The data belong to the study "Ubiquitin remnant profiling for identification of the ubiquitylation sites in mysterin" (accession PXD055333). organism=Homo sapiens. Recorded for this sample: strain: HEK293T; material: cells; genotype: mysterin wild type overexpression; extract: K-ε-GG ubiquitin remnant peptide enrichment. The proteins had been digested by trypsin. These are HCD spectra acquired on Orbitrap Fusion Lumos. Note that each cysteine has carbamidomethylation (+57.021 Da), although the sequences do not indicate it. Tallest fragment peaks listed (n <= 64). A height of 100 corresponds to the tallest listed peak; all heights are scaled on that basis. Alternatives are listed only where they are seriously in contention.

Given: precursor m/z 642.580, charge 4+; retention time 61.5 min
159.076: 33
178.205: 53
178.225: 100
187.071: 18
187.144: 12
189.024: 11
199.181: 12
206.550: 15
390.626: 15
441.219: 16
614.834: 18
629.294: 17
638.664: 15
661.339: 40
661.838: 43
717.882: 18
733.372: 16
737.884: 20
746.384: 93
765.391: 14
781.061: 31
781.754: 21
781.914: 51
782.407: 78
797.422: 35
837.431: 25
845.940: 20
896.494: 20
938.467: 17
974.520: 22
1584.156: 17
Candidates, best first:
  DASFK(gg)TLQAGLSSNHVSHGEVLR - strong
Matched intensity: 49%
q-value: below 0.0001
From protein: Elongator complex protein 1 (ELP1, O95163)
Position in protein: 667-689
Species: Homo sapiens
Order not fixed by the main ion series: D1-A2, F4-L7, S12-H15, S17-R23
Interpreted peaks: 159.076 -> a2; 187.071 -> b2; 441.219 -> y12 3+; 661.339 -> y12 2+; 661.838 -> y12 2+ isotope; 717.882 -> y13 2+; 737.884 -> y14-NH3 2+; 746.384 -> y14 2+; 765.391 -> y20 3+; 781.914 -> y15 2+; 797.422 -> y7; 837.431 -> y16-NH3 2+; 845.940 -> y16 2+; 896.494 -> y8